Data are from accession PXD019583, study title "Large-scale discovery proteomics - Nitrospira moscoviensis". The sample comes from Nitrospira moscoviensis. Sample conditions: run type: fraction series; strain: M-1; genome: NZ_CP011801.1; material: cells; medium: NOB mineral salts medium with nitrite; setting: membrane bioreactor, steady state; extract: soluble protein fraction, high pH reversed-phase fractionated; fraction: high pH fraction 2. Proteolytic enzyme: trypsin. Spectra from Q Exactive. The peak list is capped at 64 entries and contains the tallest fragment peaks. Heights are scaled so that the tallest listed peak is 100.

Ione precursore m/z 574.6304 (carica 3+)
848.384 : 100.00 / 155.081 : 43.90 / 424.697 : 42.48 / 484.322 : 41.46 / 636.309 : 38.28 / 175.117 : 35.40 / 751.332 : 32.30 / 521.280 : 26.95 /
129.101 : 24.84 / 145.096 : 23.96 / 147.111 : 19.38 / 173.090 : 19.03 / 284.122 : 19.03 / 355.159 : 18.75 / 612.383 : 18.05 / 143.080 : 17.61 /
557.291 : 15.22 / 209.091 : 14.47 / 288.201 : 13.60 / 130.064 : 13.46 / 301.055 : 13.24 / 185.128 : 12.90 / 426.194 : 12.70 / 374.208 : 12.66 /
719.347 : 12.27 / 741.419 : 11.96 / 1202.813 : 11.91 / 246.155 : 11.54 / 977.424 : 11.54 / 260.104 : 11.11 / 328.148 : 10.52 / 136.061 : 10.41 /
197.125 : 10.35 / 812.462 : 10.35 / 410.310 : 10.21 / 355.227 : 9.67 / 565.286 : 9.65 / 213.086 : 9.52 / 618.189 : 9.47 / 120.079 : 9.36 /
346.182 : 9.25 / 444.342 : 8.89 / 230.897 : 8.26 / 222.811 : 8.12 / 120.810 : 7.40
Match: AAAPEQAAAEAEQPVLR
Estimated probability: 90%
Formula: C73H120N22O26; Precursor mass error: -2.9 ppm; Explained intensity: 18%; Residues whose order the peaks leave open: A3-E10, P14-V15
Peak annotations:
ion	m/z
b2	143.080
y1	175.117
y2	288.201
y4	484.322
y5	612.383
y6	741.419
y7	812.462